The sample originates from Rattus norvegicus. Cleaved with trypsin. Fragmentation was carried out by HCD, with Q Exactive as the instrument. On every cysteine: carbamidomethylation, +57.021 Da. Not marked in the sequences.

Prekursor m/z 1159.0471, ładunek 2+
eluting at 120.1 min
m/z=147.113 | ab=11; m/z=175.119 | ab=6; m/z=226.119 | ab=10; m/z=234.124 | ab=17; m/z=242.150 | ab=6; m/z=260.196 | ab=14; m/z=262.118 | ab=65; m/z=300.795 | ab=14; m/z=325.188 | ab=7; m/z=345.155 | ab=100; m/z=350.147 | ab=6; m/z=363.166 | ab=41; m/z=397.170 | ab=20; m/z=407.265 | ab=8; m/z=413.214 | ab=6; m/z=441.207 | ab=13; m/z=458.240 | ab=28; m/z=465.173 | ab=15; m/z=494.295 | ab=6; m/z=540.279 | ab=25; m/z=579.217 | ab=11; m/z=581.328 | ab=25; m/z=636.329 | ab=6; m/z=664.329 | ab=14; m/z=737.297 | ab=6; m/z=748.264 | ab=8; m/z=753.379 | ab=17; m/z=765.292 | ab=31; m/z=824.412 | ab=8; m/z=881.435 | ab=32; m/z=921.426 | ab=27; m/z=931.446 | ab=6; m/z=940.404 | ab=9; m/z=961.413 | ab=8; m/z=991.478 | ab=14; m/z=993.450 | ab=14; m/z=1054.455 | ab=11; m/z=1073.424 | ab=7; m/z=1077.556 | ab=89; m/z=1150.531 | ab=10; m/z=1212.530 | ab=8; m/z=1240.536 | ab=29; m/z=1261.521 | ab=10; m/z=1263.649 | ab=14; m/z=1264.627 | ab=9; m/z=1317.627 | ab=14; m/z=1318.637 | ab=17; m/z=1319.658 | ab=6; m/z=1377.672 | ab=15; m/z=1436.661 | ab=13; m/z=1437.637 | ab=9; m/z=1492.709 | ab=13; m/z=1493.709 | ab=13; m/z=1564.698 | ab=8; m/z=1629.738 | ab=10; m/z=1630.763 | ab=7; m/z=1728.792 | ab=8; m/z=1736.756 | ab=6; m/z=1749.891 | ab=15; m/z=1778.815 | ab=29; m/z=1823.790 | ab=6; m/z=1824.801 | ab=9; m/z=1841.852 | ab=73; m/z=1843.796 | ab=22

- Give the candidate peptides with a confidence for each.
  1) NFTIPDHDNWPVGAGDSSFIK (99%)

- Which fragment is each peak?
  y1 +K (147.11); y2 +I (260.20); y3 +F (407.27); y4 +S (494.30); y5 +S (581.33); y7 +GD (753.38); y8 +A (824.41); y9 +G (881.44); y11 +PV (1077.56); y12 +W (1263.65); y13 +N (1377.67); y14 +D (1492.71); y15 +H (1629.74); y17 +PD (1841.85); y17++ (921.43); b2 +NF (262.12); b3 +T (363.17); b8 (940.40); b9 +N (1054.46); b10 +W (1240.54); b12 +PV (1436.66); b14 +GA (1564.70); b16 +GD (1736.76); b17 +S (1823.79); y17-NH3 (1824.80); b3-H2O (345.16); b4-H2O (458.24); a2 (234.12); p-NH3++ (1150.53); PVGA internal (325.19); PDH internal (350.15); PDHD internal (465.17); PDHDN internal (579.22); PDHDNW internal (765.29); y14 iso1 (1493.71)

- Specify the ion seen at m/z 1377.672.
  mz=1377.672; ion=y13; description=the last 13 residues (NWPVGAGDSSFIK), charge 1+